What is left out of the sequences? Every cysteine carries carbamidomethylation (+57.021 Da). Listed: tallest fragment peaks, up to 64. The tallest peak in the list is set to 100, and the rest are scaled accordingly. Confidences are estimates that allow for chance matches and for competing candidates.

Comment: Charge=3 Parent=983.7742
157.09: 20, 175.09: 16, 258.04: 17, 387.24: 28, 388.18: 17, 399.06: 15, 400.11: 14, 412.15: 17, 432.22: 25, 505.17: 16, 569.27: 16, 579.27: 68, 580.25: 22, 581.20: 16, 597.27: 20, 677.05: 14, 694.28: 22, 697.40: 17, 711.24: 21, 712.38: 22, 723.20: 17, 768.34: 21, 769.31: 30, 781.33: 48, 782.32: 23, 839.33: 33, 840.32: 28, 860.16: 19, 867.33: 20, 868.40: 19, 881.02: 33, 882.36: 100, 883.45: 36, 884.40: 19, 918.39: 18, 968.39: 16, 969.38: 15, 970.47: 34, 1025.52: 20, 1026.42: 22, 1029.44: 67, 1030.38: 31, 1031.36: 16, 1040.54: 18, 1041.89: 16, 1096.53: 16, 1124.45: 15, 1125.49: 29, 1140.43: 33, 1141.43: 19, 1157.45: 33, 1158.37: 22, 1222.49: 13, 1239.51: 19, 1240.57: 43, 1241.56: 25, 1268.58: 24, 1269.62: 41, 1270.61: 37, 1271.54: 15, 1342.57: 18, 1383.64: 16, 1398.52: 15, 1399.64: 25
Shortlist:
  RNYYNGVTGVDTFGTM(+15.99)QFTSDFQER (confident)
PTMs: oxidation on M16 | Elemental formula: C128H185N35O44S | Calculated monoisotopic mass: 2948.3035 Da | Backbone bonds with an ion: 15 of 24 | Stretches of unproven order: R1-Y4, G9-V10, T12-M16, Q23-E24
Fragment ions: y1 = 175.09, y3 = 432.22, y4 = 579.27, y5 = 694.28, y6 = 781.33, y7 = 882.36, y8 = 1029.44, y9 = 1157.45, y18++ = 1041.89, b4 = 597.27, b5 = 711.24, b6 = 768.34, b7 = 867.33, b8 = 968.39, b10 = 1124.45, b11 = 1239.51, y1-H2O = 157.09, y9-NH3 = 1140.43, b11-NH3 = 1222.49, a4 = 569.27, a10 = 1096.53, b9 or b18-H2O++ = 1025.52, y6 isotope = 782.32, y7 isotope = 883.45, y8 isotope = 1030.38, y9-NH3 isotope = 1141.43, y9 isotope = 1158.37

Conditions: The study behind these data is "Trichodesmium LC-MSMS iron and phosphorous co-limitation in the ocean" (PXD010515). Species of origin: Trichodesmium erythraeum IMS101. The proteins underwent trypsin digestion. Instrument | Orbitrap Fusion. Fragment tolerance: 0.5 m/z.